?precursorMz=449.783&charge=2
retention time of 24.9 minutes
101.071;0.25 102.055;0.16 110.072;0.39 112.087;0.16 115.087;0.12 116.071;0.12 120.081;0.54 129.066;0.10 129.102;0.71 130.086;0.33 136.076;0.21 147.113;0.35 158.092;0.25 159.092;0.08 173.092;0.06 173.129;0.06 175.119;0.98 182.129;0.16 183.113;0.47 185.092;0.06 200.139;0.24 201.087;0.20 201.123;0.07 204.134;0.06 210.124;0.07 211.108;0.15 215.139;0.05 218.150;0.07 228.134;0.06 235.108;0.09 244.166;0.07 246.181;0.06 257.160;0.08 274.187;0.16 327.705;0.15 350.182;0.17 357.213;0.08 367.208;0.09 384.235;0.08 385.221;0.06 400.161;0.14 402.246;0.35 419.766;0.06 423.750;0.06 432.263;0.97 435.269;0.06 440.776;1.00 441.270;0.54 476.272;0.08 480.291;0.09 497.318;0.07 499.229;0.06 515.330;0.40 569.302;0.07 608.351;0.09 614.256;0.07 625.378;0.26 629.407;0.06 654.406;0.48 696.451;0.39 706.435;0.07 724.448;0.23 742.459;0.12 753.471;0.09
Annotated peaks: parent-H2O 2+ 440.776, y(1) 175.119, parent-NH3 2+ 441.270, y(5)-NH3 654.406, y(4) 515.330, a(6) 696.451, y(3) 402.246, b(5) 625.378, y(1)-NH3 158.092, a(1) 101.071, a(2) 200.139, b(6) 724.448, y(2) 274.187, R-NH3 immonium 112.087, b(2)-NH3 211.108, y(5)-NH3 2+ 327.705, y(6)-NH3 753.471, b(5)-NH3 608.351, b(3)-NH3 367.208, b(4)-NH3 480.291, y(2)-NH3 257.160, b(3) 384.235, b(4) 497.318, b(2)-H2O 210.124, b(6)-H2O 706.435, y(3)-NH3 385.221, b(2) 228.134
Possible peptides:
  QVRLQVR | 98%
PTMs: none; Calculated monoisotopic mass: 897.5508 Da; Cleavages seen: 5 of 6; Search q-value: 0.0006; Protein: Titin (TTN, Q8WZ42); Position in protein: 120-126; Protein's organism: Homo sapiens; Neutral mass: 897.551 Da; Termini: one end was not made by the enzyme; Residues whose order the peaks leave open: Q1-V2

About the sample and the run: Species in the dataset: Homo sapiens and Mycobacterium tuberculosis H37Rv. Proof-of-concept study testing whether pulmonary tuberculosis can be diagnosed from exhaled breath condensate (EBC) by detecting Mycobacterium tuberculosis lipids, lipoarabinomannan and proteins. Label-free proteomics compared individual EBCs from smear-positive adult TB patients and culture- or smear-positive children with healthy adults, healthy children and adults with bacterial pneumonia, and followed some children during anti-TB treatment. The sample: material: exhaled breath condensate; extract: total protein, trypsin digest. The proteins had been digested by trypsin. Note that the instrument was Q Exactive HF-X.